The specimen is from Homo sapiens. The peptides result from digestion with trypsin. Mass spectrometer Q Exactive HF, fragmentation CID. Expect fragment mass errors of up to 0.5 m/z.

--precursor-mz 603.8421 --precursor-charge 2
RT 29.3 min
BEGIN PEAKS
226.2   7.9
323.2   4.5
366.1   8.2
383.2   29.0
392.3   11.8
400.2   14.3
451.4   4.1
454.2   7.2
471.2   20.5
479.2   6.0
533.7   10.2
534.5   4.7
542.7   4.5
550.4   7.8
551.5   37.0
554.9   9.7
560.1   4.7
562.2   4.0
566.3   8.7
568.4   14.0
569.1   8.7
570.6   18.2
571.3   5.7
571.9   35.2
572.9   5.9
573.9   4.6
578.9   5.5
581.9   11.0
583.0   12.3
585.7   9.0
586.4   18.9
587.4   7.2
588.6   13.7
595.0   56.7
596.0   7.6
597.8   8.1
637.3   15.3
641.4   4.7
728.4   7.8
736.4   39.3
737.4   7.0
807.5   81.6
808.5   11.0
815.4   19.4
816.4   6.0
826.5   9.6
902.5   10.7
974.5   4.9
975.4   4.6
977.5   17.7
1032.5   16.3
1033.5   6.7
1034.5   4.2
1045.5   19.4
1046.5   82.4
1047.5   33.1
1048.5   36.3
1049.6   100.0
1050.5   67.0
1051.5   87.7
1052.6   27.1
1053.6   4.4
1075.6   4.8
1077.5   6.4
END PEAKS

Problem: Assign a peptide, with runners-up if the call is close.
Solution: [TMTpro]-SSSAVAPQR, probability 99%

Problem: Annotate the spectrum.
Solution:
m/z 807.5: b6
m/z 595.0: precursor-H2O²⁺
m/z 736.4: b5
m/z 383.2: y3-NH3
m/z 471.2: y4
m/z 815.4: y8
m/z 1032.5: b8
m/z 637.3: b4
m/z 400.2: y3
m/z 392.3: b1
m/z 808.5: b6 iso1
m/z 566.3: b3
m/z 728.4: y7
m/z 454.2: y4-NH3
m/z 737.4: b5 iso1
m/z 1033.5: b8 iso1
m/z 479.2: b2
m/z 816.4: y8 iso1
m/z 641.4: y6
m/z 451.4: a2